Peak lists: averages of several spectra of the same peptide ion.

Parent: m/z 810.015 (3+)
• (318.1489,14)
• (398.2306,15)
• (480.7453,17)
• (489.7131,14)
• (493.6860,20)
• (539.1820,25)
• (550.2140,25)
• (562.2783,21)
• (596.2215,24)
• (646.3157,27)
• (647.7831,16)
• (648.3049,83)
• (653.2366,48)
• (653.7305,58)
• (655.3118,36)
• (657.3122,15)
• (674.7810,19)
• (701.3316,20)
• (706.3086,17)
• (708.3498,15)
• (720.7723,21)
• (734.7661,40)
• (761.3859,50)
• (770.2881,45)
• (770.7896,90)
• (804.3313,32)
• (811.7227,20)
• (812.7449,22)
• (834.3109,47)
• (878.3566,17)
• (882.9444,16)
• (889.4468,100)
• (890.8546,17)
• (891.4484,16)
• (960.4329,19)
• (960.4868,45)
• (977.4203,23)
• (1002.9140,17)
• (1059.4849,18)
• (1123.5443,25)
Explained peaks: y8++ at 480.7453, b8++ at 539.1820, y9++ at 562.2783, y5 at 648.3049, b10++ at 653.2366, b10++ 13C at 653.7305, b11++ at 734.7661, y6 at 761.3859, b12++ at 770.2881, parent-NH3+++ at 804.3313, b13++ at 834.3109, y7 at 889.4468, b14++ at 890.8546, y8 at 960.4868, y9 at 1123.5443
Peptide call: MHTHSYC(+57.02)C(+57.02)LDYAQIC(+57.02)DVVR [highly likely]
Mods: carbamidomethylation on C7, carbamidomethylation on C8 and carbamidomethylation on C15; Matched intensity: 54%; Bonds covered: 6 of 18

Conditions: The biological source of the sample is Zea mays. MS/MS fragmentation: CID.